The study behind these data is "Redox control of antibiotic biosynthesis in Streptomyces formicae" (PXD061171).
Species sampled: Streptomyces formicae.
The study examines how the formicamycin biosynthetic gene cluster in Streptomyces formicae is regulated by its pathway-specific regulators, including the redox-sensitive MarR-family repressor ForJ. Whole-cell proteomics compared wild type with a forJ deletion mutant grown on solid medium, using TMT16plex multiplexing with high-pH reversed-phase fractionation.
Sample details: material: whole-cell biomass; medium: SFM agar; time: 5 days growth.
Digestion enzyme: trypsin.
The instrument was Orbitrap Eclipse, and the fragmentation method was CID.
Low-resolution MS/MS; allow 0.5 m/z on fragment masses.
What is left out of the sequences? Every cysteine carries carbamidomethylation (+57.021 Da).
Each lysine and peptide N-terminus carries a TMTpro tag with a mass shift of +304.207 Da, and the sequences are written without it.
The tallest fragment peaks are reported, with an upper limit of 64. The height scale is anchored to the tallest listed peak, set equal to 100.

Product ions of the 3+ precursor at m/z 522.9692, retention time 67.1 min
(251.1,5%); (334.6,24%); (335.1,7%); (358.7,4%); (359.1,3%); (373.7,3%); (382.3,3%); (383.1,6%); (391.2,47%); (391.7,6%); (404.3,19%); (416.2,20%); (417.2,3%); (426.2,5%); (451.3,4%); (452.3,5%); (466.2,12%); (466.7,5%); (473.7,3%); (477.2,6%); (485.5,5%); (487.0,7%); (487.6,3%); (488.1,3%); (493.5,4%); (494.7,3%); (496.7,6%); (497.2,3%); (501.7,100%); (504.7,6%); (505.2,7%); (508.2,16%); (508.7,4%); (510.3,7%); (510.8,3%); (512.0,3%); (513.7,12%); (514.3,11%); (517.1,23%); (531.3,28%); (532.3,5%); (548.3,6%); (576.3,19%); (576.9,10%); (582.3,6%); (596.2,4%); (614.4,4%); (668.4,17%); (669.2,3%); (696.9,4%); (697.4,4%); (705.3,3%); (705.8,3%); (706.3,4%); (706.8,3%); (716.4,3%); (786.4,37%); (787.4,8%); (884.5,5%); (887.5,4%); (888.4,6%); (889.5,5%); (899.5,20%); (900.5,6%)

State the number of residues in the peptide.
Peptide length = 12 residues.

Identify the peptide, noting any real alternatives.
VPLGDLHDGLAR
Certainty: very strong
Could also be: none found

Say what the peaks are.
334.6 is y6^2, 359.1 is y3, 391.2 is y7^2, 404.3 is b1, 416.2 is y4, 417.2 is y4 M+1, 477.2 is y9^2, 514.3 is y5-NH3, 517.1 is precursor-H2O^3, 531.3 is y5, 532.3 is y5 M+1, 576.3 is b8^2, 582.3 is y11^2, 614.4 is b3, 668.4 is y6, 669.2 is y6 M+1, 696.9 is b11^2, 786.4 is b5, 787.4 is b5 M+1, 899.5 is b6, 900.5 is b6 M+1